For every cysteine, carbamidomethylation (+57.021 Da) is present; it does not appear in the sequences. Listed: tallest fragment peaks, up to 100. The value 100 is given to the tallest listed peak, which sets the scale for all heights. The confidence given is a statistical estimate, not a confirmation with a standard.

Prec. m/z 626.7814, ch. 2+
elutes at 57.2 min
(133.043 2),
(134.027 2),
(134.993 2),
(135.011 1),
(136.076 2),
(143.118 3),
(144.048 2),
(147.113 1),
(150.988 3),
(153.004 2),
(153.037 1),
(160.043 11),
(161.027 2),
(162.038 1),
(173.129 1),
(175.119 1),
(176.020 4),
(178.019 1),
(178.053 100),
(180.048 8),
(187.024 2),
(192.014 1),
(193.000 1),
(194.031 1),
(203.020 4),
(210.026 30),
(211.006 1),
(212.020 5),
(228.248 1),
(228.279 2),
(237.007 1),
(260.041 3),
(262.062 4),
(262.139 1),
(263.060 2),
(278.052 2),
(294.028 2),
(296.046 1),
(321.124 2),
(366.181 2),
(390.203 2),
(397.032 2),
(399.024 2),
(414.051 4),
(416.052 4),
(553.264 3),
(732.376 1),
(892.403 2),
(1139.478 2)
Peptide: ISCCLDELDK (highly likely, 90%)
PTMs: only the fixed ones
Monoisotopic mass: 1251.5475 Da
Mass error: +0.6 ppm
Explained intensity: 4%
Neutral mass: 1251.548 Da
Explained peaks: Imm-C(cam) at 133.043, y1 at 147.113, a2 at 173.129, y2 at 262.139, y6 at 732.376, y7 at 892.403, y9 at 1139.478

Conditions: Organism: Temnothorax nylanderi. Digest: trypsin. Spectra from Q Exactive HF, fragmentation method HCD.